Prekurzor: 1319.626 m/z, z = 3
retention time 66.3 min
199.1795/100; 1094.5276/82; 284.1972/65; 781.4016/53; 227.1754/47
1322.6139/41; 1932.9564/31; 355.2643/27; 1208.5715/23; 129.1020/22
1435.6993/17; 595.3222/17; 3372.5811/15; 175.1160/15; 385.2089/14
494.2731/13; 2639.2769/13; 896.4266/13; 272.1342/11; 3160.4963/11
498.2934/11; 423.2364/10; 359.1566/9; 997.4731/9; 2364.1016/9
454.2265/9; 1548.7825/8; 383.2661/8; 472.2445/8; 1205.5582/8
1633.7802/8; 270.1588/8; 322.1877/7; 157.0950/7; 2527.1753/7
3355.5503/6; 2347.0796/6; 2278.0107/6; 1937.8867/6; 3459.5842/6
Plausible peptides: {"IIGVDSPDGSTFQLYGHNENTYLINNPTDWTATFR": "secure"}
Modified residues: none | Calculated monoisotopic mass: 3955.8653 Da | Intensity explained: 78% | Measured neutral mass: 3955.856 Da | Order not fixed by the main ion series: P7-D8, G9-L14, G16-Y22, F34-R35
Assigned peaks: [(199.1795, "a2"), (227.1754, "b2"), (284.1972, "b3"), (322.1877, "y2"), (359.1566, "int GVDS"), (383.2661, "b4"), (385.2089, "int IGVD"), (423.2364, "y3"), (494.2731, "y4"), (498.2934, "b5"), (595.3222, "y5"), (781.4016, "y6"), (896.4266, "y7"), (997.4731, "y8"), (1094.5276, "y9"), (1208.5715, "y10"), (1322.6139, "y11"), (1435.6993, "y12"), (1548.7825, "y13"), (1633.7802, "b16-17"), (2347.0796, "y20-17"), (2364.1016, "y20"), (2527.1753, "y21"), (3160.4963, "y27"), (3355.5503, "y29-17"), (3372.5811, "y29"), (3459.5842, "y30")]

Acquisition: Proteolysis was carried out with trypsin.